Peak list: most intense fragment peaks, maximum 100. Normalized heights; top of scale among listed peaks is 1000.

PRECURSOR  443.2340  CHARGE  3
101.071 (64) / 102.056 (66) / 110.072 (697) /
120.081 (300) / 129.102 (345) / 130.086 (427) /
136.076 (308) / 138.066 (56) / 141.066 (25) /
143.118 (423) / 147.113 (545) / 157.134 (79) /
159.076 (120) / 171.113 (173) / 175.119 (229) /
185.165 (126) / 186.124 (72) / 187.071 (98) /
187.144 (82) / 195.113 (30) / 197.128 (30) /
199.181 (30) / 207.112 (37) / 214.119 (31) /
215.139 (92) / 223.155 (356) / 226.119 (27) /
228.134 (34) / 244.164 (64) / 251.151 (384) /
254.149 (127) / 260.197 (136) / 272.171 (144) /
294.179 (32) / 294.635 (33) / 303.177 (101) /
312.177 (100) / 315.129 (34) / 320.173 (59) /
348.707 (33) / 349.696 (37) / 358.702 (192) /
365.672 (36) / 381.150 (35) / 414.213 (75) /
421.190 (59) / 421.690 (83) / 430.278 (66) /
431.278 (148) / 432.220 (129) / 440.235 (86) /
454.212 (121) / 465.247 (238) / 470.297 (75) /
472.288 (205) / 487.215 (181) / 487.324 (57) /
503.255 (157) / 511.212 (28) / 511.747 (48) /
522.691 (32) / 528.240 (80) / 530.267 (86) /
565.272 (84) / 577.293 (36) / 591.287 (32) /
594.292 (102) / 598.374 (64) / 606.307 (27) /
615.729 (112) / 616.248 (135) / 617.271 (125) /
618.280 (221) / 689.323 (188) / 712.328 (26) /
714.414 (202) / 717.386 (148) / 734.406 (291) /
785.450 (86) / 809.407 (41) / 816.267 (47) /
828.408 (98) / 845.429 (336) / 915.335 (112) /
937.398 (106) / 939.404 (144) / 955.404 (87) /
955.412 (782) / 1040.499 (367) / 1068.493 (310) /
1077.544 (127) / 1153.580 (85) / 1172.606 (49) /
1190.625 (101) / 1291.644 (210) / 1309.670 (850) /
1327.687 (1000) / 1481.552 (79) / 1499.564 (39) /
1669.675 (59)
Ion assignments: 175.119 -> y1 | 303.177 -> y2 | 432.220 -> y3 | 1077.544 -> y9 | 1190.625 -> y10 | 251.151 -> b2 | 1153.580 -> b10 | 577.293 -> b10^2 | 414.213 -> y3-H2O | 530.267 -> y9-H2O^2 | 223.155 -> a2 | 1327.687 -> precursor | 101.071 -> immonium Q | 102.056 -> immonium E | 110.072 -> immonium H
Interpretation: HIVM[Oxidation]AATREQR
Assignment confidence: very likely
Modified residues: oxidation on M4
Elemental formula: C54H94N20O17S
Precursor error: -1.9 ppm
Explained intensity: 23%
Bonds covered: 5 of 10
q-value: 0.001
Observed mass: 1326.680 Da
Residues the ladder does not order: V3-R8

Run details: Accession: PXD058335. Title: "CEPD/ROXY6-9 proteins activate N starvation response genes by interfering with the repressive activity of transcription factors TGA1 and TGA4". Source organism: Arabidopsis thaliana. The sample: strain: Col-0; material: root; treatment: biotin 150 µM, 1 h; extract: streptavidin pull-down of biotinylated proteins. Proteins were subjected to digestion with trypsin. MS/MS acquired on Q Exactive HF. Note that fragments of known charge are reported as if singly charged.